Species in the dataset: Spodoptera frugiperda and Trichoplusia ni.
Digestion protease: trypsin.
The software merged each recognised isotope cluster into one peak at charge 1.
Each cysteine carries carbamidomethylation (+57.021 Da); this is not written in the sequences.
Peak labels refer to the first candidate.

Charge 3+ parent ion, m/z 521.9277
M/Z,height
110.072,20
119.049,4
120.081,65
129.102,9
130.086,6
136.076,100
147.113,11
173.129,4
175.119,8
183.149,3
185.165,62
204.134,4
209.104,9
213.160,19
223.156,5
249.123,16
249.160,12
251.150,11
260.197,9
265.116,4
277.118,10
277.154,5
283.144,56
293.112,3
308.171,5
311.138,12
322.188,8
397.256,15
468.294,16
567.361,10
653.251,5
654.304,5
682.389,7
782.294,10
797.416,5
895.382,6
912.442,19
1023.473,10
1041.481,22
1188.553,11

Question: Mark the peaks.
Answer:
ion	m/z
immonium H	110.072
immonium F	120.081
y(1)-H2O	129.102
y(1)-NH3	130.086
immonium Y	136.076
y(1)	147.113
a(2)	185.165
int(AH)	209.104
b(2)	213.160
int(HI-CO)	223.156
int(FE-CO)	249.123
int(LY-CO)	249.160
int(HI)	251.150
y(2)	260.197
int(FE)	277.118
int(LY)	277.154
int(YF-CO)	283.144
int(VAH)	308.171
int(YF)	311.138
int(AHI)	322.188
y(3)	397.256
y(4)	468.294
y(5)	567.361
y(6)	682.389
y(7)	797.416
y(8)	912.442
y(9)-H2O	1023.473
y(9)	1041.481
y(10)	1188.553

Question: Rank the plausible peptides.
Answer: VLYFEDDDVAHIK - 0.99

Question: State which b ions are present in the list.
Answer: b2.

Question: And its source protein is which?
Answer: glutamine--fructose-6-phosphate transaminase (isomerizing) (LOC118262315, A0A9R0CU65, Spodoptera frugiperda), residues 266 to 278; it is shared, with other genes numbering 2.

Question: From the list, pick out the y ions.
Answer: y1, y2, y3, y4, y5, y6, y7, y8, y9 and y10.

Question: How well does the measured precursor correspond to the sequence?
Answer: Taking 521.9278 as the calculated m/z, the error equals -0.3 ppm.